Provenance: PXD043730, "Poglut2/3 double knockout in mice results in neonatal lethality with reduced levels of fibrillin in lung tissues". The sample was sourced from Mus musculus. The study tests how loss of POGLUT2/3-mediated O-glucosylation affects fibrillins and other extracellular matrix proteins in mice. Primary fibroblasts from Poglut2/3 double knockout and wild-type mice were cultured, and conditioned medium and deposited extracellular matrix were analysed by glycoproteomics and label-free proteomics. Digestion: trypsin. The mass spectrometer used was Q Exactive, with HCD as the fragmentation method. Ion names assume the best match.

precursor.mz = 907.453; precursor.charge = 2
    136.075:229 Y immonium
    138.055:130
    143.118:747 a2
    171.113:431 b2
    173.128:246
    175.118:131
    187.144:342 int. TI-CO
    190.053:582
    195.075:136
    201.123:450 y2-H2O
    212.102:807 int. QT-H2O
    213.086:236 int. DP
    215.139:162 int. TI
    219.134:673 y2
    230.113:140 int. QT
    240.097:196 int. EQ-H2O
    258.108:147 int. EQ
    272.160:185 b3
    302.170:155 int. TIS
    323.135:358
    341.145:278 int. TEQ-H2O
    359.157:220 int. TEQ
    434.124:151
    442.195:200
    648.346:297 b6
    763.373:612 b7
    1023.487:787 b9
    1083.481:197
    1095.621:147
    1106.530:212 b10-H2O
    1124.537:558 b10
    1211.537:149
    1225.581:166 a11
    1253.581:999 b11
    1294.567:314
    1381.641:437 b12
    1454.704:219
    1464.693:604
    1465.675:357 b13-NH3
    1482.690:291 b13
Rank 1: AVTGYRDPYTEQTISL
Reliability: 99%
PTMs: none | Monoisotopic mass: 1812.8894 Da | Matched intensity: 74% | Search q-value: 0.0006 | Source protein: Plectin (Plec, Q9QXS1) | Location: 3911-3926 | Organism: Mus musculus | Precursor neutral mass: 1812.891 Da | Cleavage: one end was not made by the enzyme